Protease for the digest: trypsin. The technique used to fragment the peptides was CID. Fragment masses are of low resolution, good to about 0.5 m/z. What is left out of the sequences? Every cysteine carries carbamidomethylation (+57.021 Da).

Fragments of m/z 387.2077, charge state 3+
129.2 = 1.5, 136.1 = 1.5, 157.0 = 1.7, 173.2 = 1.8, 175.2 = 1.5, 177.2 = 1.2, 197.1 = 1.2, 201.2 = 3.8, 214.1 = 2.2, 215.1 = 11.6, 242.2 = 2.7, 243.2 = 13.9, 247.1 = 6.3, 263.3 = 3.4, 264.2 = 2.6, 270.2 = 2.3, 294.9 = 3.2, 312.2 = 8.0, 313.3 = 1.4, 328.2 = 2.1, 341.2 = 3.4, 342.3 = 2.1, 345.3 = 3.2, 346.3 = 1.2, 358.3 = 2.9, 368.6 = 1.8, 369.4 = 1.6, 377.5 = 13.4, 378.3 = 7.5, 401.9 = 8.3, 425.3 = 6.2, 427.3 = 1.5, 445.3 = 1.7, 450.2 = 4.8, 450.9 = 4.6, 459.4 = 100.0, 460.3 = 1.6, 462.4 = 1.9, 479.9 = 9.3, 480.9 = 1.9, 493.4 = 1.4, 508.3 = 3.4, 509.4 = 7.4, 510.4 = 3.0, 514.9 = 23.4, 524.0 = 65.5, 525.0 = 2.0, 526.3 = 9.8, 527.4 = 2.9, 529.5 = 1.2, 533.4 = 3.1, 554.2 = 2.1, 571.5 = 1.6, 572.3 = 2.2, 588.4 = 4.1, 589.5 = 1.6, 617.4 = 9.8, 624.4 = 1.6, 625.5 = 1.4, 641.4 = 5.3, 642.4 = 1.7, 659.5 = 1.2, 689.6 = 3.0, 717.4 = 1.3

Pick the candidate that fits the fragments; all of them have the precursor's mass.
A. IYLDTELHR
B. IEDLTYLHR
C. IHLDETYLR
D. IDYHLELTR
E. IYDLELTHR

Option: B; peptide: IEDLTYLHR.

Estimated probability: 99%
Peak labels:
- 312.2: y2
- 425.3: y3
- 588.4: y4
- 294.9: y4^2+
- 689.6: y5
- 345.3: y5^2+
- 401.9: y6^2+
- 459.4: y7^2+
- 524.0: y8^2+
- 243.2: b2
- 358.3: b3
- 572.3: b5
- 514.9: y8-H2O^2+
- 215.1: a2
- 589.5: y4 iso1